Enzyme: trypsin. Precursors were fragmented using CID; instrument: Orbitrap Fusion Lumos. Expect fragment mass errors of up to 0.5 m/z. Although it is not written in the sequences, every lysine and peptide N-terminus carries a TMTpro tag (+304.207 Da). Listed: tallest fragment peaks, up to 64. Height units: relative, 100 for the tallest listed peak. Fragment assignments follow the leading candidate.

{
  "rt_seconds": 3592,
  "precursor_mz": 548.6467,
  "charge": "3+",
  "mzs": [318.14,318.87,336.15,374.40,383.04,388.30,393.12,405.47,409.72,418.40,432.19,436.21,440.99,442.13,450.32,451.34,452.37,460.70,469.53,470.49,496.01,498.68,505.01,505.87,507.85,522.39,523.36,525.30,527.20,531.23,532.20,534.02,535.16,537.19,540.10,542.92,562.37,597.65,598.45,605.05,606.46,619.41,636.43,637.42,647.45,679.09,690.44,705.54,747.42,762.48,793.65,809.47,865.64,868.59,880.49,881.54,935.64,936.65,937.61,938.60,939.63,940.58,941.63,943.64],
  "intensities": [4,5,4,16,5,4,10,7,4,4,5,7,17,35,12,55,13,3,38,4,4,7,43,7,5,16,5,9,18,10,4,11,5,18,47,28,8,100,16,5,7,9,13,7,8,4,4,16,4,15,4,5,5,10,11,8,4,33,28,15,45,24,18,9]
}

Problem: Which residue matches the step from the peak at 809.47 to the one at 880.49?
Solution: The two peaks differ by 71.02; this matches alanine (A), residue mass 71.04.

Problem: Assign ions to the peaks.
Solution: 418.40 is y_6^2, 440.99 is b_5^2, 451.34 is y_1, 452.37 is y_1 isotope, 469.53 is b_6^2, 505.01 is b_7^2, 522.39 is y_2, 523.36 is y_2 isotope, 542.92 is prec-H2O^3, 597.65 is b_9^2, 619.41 is y_3-NH3, 636.43 is y_3, 637.42 is y_3 isotope, 690.44 is y_4-NH3, 809.47 is b_4, 880.49 is b_5, 881.54 is b_5 isotope

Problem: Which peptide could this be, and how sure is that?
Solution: VEEFAGANAK
Match confidence: 99%
Lower-ranked matches: none close